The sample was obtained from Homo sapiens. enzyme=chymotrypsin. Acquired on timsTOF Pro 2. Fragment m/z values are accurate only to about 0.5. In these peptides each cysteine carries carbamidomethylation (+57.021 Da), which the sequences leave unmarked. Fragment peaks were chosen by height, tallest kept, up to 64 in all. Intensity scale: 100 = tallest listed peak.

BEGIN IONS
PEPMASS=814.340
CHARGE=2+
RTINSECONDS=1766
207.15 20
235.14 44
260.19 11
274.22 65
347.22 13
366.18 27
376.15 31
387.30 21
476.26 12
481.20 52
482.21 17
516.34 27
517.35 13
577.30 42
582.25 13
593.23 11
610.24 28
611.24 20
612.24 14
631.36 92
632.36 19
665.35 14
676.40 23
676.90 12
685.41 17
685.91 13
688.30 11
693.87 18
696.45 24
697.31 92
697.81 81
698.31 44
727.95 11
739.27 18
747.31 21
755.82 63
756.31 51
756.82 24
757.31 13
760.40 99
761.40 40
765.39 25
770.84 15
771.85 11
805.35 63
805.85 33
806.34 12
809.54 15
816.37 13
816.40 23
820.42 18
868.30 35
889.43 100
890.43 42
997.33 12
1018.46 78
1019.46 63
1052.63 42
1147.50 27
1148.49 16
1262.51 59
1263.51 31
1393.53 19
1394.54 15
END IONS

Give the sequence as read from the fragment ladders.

The 2+ precursor at m/z 814.340 corresponds to a neutral mass of 1626.665 Da.

The y series goes from the C-terminus, and its starting value is water plus a proton (19.018):
y2 274.22: +255.20 = possibly R + V
y3 387.30: +113.08 = L/I
y4 516.34: +129.04 = E
y5 631.36: +115.02 = D
y6 760.40: +129.04 = E
y7 889.43: +129.03 = E
y8 1018.46: +129.03 = E
y9 1147.50: +129.04 = E
y10 1262.51: +115.01 = D
y11 1393.53: +131.02 = M
Beyond the last y ion, up to the whole peptide (MH+): 234.14 = possibly A + Y, or F + S, or H + P, or M(+15.99) + S

b series, read from the N-terminus, beginning at a proton (1.007):
b2 235.14: +234.13 = possibly A + Y, or F + S, or H + P, or M(+15.99) + S
b3 366.18: +131.04 = M
b4 481.20: +115.02 = D
b5 610.24: +129.04 = E
b6 739.27: +129.03 = E
b7 868.30: +129.03 = E
b8 997.33: +129.03 = E

What the steps support is <gap 234.13>MDEEEEDEL<gap 255.20>; they leave the rest open. Read L as L or I.

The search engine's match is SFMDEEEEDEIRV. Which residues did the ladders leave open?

234.13: SF, 234.100 by calculation
255.20: RV, 255.170 by calculation
Whole peptide: calculated 1626.672 Da, measured 1626.665.

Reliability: 99%
Annotation: 207.15 is a2, 235.14 is b2, 274.22 is y2, 366.18 is b3, 387.30 is y3, 481.20 is b4, 482.21 is b4 isotope, 516.34 is y4, 582.25 is a5, 593.23 is b5-NH3, 610.24 is b5, 631.36 is y5, 632.36 is y5 isotope, 697.31 is y11²⁺, 739.27 is b6, 755.82 is b12²⁺, 760.40 is y6, 761.40 is y6 isotope, 770.84 is y12²⁺, 805.35 is parent-H2O²⁺, 868.30 is b7, 889.43 is y7, 890.43 is y7 isotope, 997.33 is b8, 1018.46 is y8, 1019.46 is y8 isotope, 1147.50 is y9, 1148.49 is y9 isotope, 1262.51 is y10, 1263.51 is y10 isotope, 1393.53 is y11, 1394.54 is y11 isotope